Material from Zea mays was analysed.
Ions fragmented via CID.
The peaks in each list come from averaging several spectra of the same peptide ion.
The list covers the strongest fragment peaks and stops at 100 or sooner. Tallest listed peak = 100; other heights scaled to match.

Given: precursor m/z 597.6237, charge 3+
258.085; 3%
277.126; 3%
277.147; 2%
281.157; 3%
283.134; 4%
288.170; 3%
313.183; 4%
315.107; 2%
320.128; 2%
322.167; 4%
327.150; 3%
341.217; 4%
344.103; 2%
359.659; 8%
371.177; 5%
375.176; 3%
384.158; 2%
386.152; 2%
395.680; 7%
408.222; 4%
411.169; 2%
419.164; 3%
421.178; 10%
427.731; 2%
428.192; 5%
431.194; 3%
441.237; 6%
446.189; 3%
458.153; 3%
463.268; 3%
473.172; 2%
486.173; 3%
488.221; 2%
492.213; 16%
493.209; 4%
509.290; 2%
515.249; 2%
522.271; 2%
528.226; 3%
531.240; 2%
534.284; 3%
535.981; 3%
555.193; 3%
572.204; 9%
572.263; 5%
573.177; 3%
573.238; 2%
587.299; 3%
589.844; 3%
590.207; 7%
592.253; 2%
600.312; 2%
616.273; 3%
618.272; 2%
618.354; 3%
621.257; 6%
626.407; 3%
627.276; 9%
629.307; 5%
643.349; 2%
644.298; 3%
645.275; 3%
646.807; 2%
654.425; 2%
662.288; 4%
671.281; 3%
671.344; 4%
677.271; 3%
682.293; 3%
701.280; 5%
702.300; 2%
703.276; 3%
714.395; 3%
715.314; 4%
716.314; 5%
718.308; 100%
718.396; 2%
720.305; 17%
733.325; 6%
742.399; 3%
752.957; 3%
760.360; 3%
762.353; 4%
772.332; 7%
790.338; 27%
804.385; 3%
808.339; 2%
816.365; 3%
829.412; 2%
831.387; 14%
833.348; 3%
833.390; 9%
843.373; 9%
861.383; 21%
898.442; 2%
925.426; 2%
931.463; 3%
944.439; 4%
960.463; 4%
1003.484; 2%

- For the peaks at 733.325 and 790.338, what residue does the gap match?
  A gap of 57.013 fits glycine (G), residue mass 57.021.

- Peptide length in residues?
  A total of 17 residues.

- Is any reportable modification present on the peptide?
  Yes. Modification entry: oxidation on W1, oxidation on M3 and carbamidomethylation on C15.

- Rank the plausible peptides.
  W[Oxidation]AM[Oxidation]LGAAGAVIPEAC[Carbamidomethyl]NK
Posterior probability: 0.99
Not ruled out: none

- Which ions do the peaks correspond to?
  {"718.308": "y6", "790.338": "b8", "861.383": "b9", "492.213": "y4", "831.387": "y7", "421.178": "y3", "833.390": "a9", "843.373": "b9-H2O", "572.204": "int. PEAC[Carbamidomethyl]N", "359.659": "y6++", "772.332": "b8-H2O", "733.325": "b7", "621.257": "y5", "701.280": "y6-NH3", "629.307": "y13++", "662.288": "b6", "715.314": "b7-H2O", "313.183": "int. LGAA", "762.353": "a8", "493.209": "y4 13C", "341.217": "int. GAVI", "960.463": "b10", "573.238": "b5-H2O"}

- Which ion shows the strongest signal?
  That peak, m/z 718.308, is y6: the last 6 residues (PEACNK), charge 1+.

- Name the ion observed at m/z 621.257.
  The peak at m/z 621.257 is y5: the last 5 residues (EACNK), charge 1+.

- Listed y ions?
  y3, y4, y5, y6, y7 and y13.